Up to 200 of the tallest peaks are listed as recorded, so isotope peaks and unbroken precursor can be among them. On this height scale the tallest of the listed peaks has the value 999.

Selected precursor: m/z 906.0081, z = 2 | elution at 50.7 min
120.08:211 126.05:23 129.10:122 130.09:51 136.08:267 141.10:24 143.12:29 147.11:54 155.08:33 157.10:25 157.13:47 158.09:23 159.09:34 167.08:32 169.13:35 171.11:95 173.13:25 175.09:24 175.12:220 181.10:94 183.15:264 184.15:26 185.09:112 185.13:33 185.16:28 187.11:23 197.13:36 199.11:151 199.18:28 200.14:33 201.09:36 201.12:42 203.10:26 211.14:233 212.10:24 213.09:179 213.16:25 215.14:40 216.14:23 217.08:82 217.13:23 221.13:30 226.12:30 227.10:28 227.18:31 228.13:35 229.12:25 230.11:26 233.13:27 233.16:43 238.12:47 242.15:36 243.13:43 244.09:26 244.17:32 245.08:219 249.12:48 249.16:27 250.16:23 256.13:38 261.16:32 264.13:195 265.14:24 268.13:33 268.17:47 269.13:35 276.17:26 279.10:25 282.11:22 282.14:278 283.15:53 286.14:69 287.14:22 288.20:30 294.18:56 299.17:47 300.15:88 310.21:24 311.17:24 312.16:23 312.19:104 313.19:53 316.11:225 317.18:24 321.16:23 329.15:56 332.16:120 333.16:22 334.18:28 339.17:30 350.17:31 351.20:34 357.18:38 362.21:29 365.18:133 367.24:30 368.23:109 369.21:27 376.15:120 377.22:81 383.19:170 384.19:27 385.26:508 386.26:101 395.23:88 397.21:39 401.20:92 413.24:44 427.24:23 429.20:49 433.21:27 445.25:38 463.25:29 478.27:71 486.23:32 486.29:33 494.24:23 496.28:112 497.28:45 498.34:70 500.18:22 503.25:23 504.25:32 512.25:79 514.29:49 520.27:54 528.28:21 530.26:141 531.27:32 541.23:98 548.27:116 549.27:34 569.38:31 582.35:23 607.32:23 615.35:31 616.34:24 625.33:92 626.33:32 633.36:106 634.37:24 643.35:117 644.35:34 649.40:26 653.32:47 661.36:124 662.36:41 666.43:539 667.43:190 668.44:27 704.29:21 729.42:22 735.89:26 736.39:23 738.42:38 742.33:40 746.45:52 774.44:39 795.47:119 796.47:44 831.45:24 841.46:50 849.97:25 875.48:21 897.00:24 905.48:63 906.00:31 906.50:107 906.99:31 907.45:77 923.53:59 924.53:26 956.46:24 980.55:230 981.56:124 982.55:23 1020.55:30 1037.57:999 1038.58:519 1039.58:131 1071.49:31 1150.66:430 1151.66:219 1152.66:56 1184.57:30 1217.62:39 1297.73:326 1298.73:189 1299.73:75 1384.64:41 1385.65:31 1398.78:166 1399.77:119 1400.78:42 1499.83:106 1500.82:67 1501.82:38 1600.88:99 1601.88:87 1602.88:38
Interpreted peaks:
  120.08 imm F
  143.12 IG-CO internal
  157.13 AL-CO internal
  158.09 y1-NH3
  171.11 IG internal
  175.12 y1
  181.10 PT-H2O internal
  183.15 a2
  184.15 a2 isotope
  185.09 TT-H2O internal
  185.13 AL internal
  199.11 PT internal
  203.10 TT internal
  211.14 b2
  221.13 TF-CO internal
  227.10 EP internal
  228.13 IGG internal
  233.16 FI-CO internal
  249.12 TF internal
  261.16 FI internal
  282.14 PTT-H2O internal
  283.15 PTT-H2O internal isotope
  288.20 y2
  294.18 b3-H2O
  300.15 PTT internal
  312.19 b3
  332.16 TTF-H2O internal
  333.16 TTF-H2O internal isotope
  350.17 TTF internal
  362.21 TFI internal
  368.23 y3-NH3
  385.26 y3
  386.26 y3 isotope
  395.23 b4-H2O
  401.20 PTTT internal
  413.24 b4
  463.25 TTFI internal
  486.29 a5
  496.28 b5-H2O
  497.28 b5-H2O isotope
  498.34 y4
  514.29 b5
  548.27 PTTTF internal
  549.27 PTTTF internal isotope
  569.38 y5
  633.36 a6
  634.37 a6 isotope
  643.35 b6-H2O
  644.35 b6-H2O isotope
  649.40 y6-NH3
  661.36 b6
  662.36 b6 isotope
  666.43 y6
  667.43 y6 isotope
  668.44 y6 2nd isotope
  774.44 b7
  795.47 y7
  796.47 y7 isotope
  897.00 precursor-H2O++
  923.53 y8
  924.53 y8 isotope
  980.55 y9
  981.56 y9 isotope
  1020.55 y10-NH3
  1037.57 y10
  1038.58 y10 isotope
  1039.58 y10 2nd isotope
  1150.66 y11
  1151.66 y11 isotope
  1297.73 y12
  1298.73 y12 isotope
  1299.73 y12 2nd isotope
  1398.78 y13
  1399.77 y13 isotope
  1400.78 y13 2nd isotope
  1499.83 y14
  1500.82 y14 isotope
  1501.82 y14 2nd isotope
  1600.88 y15
  1601.88 y15 isotope
  1602.88 y15 2nd isotope
Putative peptide: LPTTTFIGGQEPALPLR
P(correct): 99%
PTMs: none
Elemental formula: C83H135N21O24
Mass error: +1.5 ppm
Explained intensity: 63%
Bond coverage: 15 of 16
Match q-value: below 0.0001
Precursor neutral mass: 1810.002 Da
Residues whose order the peaks leave open: L1-P2

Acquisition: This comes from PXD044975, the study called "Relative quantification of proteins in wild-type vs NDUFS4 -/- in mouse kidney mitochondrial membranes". Source species: Mus musculus. Kidney mitochondrial membranes (20 µg) digested with trypsin in 0.5% deoxycholate for 48 h; deoxycholate removed by ethyl acetate extraction; nano C18 reverse-phase LC, 84 min gradient; Q Exactive Plus, HCD top-10 DDA, label-free. For digestion, trypsin was used. The experiment used HCD for fragmentation.